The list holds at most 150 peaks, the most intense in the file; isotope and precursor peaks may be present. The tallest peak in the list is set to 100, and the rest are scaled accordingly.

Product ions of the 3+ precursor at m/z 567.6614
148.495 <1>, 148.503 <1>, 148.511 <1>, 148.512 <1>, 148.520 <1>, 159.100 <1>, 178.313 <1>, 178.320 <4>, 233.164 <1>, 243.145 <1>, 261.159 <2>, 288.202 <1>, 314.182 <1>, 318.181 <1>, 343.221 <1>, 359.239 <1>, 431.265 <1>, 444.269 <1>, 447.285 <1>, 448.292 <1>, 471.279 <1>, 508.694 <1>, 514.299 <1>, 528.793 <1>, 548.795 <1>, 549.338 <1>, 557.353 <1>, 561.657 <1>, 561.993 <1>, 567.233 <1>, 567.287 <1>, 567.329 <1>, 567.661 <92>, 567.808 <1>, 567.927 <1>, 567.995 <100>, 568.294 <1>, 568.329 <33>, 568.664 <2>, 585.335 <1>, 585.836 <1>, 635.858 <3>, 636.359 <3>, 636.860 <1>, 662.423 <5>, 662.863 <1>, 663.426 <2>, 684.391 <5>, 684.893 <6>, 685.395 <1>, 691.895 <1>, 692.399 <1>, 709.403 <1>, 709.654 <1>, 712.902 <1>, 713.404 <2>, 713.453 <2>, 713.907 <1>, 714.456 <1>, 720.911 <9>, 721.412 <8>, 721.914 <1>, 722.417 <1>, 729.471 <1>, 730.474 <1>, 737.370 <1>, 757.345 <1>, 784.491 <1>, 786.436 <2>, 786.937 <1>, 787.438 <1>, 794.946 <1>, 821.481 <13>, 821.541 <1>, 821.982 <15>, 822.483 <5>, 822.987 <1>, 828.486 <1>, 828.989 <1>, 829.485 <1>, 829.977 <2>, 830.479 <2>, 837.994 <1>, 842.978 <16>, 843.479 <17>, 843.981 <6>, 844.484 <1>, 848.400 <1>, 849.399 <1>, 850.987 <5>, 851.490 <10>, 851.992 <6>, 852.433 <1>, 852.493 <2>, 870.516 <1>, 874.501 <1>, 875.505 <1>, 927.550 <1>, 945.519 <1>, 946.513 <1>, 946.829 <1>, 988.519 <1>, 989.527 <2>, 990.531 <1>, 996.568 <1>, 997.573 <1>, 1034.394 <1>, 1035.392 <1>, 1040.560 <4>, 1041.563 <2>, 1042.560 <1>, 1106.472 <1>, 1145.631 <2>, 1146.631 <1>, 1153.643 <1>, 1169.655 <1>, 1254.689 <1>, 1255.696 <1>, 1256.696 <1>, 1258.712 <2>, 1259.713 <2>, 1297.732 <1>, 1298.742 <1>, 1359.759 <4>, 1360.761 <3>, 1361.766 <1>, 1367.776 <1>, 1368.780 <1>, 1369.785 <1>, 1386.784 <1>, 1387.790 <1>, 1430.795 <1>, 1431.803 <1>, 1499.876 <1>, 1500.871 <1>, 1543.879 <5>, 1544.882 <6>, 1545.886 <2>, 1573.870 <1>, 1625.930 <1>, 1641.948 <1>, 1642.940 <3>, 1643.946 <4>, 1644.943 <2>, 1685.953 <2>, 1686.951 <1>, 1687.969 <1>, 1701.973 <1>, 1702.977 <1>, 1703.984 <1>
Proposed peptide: LFGLTIDPDRLTAIR (prob. 99%)
Molecular formula: C77H129N21O22; Calculated mass: 1699.9621 Da; Precursor error: +0.2 ppm
Matched peaks: z1 (159.100) | a2 (233.164) | b2 (261.159) | y2 (288.202) | b3 (318.181) | z3 (343.221) | y3 (359.239) | b4 (431.265) | z4 (444.269) | c4-H (447.285) | c4 (448.292) | y8(2+) (471.279) | b5-H2O (514.299) | y9(2+) (528.793) | c5 (549.338) | z5 (557.353) | precursor-H2O(3+) (561.657) | precursor-H2O(3+) 13C (561.993) | precursor(3+) (567.661) | precursor(3+) 13C (567.995) | precursor(3+) 13C2 (568.329) | precursor(3+) 13C3 (568.664) | y10(2+) (585.335) | y10(2+) 13C (585.836) | y11(2+) (635.858) | y11(2+) 13C (636.359) | y11(2+) 13C2 (636.860) | c6 (662.423) | b12-H2O(2+) (662.863) | c6 13C (663.426) | z12(2+) (684.391) | z12(2+) 13C (684.893) | z12(2+) 13C2 (685.395) | y12(2+) (692.399) | z13(2+) (712.902) | z13(2+) 13C (713.404) | z6 (713.453) | z13(2+) 13C2 (713.907) | z6+H (714.456) | y13(2+) (720.911) | y13(2+) 13C (721.412) | y13(2+) 13C2 (721.914) | y13(2+) 13C3 (722.417) | y6 (729.471) | y6 13C (730.474) | z14(2+) (786.436) | z14(2+) 13C (786.937) | z14(2+) 13C2 (787.438) | z7+H (829.485) | precursor(2+) (850.987) | precursor(2+) 13C (851.490) | precursor(2+) 13C2 (851.992) | precursor(2+) 13C3 (852.493) | c8 (874.501) | c8 13C (875.505) | c9-H (988.519) | c9 (989.527) | c9 13C (990.531) | z9 (1040.560) | z9+H (1041.563) | z9+H 13C (1042.560) | c10 (1145.631) | c10 13C (1146.631) | z10 (1153.643) | y10 (1169.655) | z11 (1254.689) | z11+H (1255.696) | z11+H 13C (1256.696) | c11 (1258.712) | c11 13C (1259.713) | c12 (1359.759) | c12 13C (1360.761) | c12 13C2 (1361.766) | z12 (1367.776) | z12+H (1368.780) | z12+H 13C (1369.785) | c13 (1430.795) | c13 13C (1431.803) | c14 (1543.879) | c14 13C (1544.882) | c14 13C2 (1545.886)

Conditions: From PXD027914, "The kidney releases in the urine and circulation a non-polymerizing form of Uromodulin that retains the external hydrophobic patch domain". Proteolytic enzyme: trypsin. Fragmentation by EThcD.